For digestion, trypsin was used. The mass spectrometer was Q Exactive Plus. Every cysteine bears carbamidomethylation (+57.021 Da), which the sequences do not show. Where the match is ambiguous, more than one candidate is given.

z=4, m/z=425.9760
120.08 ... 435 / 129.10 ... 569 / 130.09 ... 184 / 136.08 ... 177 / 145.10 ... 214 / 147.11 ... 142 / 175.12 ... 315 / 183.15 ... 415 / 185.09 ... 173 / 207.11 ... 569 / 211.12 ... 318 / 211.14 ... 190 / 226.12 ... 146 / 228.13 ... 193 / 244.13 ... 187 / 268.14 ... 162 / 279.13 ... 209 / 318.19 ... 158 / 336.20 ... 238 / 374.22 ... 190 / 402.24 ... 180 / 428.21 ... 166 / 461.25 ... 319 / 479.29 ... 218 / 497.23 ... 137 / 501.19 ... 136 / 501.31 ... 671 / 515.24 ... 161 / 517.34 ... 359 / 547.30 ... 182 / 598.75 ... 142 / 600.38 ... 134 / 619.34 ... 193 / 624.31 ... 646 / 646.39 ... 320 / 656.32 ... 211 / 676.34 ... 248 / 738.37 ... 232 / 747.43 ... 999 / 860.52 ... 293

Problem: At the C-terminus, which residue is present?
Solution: Lysine, K.

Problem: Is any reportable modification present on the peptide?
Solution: No, none.

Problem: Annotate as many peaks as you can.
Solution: {"y1": 147.11, "y4": 517.34, "y5": 646.39, "y6": 747.43, "y6(2+)": 374.22, "y7": 860.52, "y8(2+)": 479.29, "b2": 244.13, "b4": 428.21, "b5": 515.24, "y1-18": 129.10, "y1-17": 130.09, "b2-18": 226.12, "b5-18": 497.23, "internal PSSND": 501.19}

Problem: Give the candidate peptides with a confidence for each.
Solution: {"KDPSSNDPLTETIRK": "99%"}

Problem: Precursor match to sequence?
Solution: m/z (calc) = 425.9758; error = +0.5 ppm.